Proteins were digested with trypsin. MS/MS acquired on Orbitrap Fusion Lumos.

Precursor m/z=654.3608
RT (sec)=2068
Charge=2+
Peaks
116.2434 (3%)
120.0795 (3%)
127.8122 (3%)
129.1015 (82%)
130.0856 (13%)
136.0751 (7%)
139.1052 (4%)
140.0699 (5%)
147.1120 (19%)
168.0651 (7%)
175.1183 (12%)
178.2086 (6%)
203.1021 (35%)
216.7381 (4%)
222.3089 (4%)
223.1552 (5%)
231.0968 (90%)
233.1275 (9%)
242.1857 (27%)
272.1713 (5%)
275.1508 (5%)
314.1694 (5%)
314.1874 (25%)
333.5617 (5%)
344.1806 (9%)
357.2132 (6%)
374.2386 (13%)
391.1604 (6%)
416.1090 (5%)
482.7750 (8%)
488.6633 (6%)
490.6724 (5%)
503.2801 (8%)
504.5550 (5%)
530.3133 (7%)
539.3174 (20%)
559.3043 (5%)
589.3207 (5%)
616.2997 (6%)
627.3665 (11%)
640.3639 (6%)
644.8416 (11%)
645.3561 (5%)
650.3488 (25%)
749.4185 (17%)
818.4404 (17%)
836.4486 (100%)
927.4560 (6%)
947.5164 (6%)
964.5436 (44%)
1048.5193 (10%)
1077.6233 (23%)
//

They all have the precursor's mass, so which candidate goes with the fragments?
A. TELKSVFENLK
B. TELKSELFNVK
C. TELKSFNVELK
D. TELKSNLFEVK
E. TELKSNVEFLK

Answer: A
Matched b and y ions by option: 14 for A, 10 for B, 11 for C, 10 for D and 11 for E.

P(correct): 0.99
Peak annotations: 147.1120 (y1), 374.2386 (y3), 503.2801 (y4), 650.3488 (y5), 749.4185 (y6), 836.4486 (y7), 964.5436 (y8), 482.7750 (y8 2+), 1077.6233 (y9), 539.3174 (y9 2+), 231.0968 (b2), 344.1806 (b3), 559.3043 (b5), 1048.5193 (b9), 129.1015 (y1-H2O), 130.0856 (y1-NH3), 242.1857 (y2-H2O), 357.2132 (y3-NH3), 818.4404 (y7-H2O), 947.5164 (y8-NH3), 530.3133 (y9-H2O 2+), 640.3639 (b6-H2O), 203.1021 (a2), 645.3561 (precursor-H2O 2+), 391.1604 (int. FEN), 120.0795 (imm(F))